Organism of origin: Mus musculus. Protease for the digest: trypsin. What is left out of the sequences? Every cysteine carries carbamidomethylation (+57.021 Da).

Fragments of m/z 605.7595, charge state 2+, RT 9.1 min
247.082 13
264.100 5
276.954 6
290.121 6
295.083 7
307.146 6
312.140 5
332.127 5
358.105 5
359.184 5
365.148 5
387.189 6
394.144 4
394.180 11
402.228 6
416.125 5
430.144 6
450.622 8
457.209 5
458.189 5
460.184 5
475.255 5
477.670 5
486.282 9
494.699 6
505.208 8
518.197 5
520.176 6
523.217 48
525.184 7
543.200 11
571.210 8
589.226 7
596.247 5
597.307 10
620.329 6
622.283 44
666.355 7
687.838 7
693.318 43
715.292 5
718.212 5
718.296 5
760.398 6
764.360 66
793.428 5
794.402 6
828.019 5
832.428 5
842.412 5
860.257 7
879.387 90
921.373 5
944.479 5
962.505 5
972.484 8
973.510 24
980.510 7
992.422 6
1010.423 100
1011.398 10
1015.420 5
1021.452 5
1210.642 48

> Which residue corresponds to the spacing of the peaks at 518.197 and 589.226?
Gap: 71.029 | Match: alanine (A) | Residue mass: 71.037

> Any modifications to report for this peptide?
Modifications to report: none.

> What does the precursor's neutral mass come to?
Neutral mass = 2 × (m/z − 1.00728) = 1209.504 Da.

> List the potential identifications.
AEMDAAVESCK [0.99]

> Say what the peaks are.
[(307.146, "y(2)"), (394.180, "y(3)"), (523.217, "y(4)"), (622.283, "y(5)"), (693.318, "y(6)"), (764.360, "y(7)"), (879.387, "y(8)"), (1010.423, "y(9)"), (332.127, "b(3)"), (518.197, "b(5)"), (589.226, "b(6)"), (290.121, "y(2)-NH3"), (505.208, "y(4)-H2O"), (992.422, "y(9)-H2O"), (571.210, "b(6)-H2O"), (387.189, "int AVES")]

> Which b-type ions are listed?
b3, b5 and b6.

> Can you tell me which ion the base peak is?
Ion y(9) is the peak at m/z 1010.423: the last 9 residues (MDAAVESCK), charge 1+.